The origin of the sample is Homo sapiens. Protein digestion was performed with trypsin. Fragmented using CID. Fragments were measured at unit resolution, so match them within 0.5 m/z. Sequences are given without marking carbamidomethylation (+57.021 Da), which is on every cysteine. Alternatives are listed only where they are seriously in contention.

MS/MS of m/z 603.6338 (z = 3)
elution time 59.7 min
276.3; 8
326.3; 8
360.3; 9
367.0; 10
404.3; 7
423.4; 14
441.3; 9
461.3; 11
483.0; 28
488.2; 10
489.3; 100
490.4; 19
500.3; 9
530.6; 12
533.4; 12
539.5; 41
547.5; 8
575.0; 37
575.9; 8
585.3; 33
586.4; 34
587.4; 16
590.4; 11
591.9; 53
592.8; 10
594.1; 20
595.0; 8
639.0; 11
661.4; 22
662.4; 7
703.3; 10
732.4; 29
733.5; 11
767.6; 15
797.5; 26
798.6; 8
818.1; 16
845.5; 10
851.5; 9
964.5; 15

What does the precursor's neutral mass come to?
The expression (m/z − 1.00728) × 3 evaluates to 1807.880 Da.

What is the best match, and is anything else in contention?
QVHAENGDIIAQEQTR [very strong, 99%]

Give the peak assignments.
y2: 276.3
y3: 404.3
y4: 533.4
y5: 661.4
y6: 732.4
y6++: 367.0
y7: 845.5
y7++: 423.4
b8: 851.5
b9: 964.5
b9++: 483.0
b10++: 539.5
b11++: 575.0
b12++: 639.0
b13++: 703.3
b14++: 767.6
b15++: 818.1
b5-H2O: 547.5
y6 M+1: 733.5

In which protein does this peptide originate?
Dihydropyrimidinase-related protein 3 (DPYSL3, Q14195), residues 196 to 211.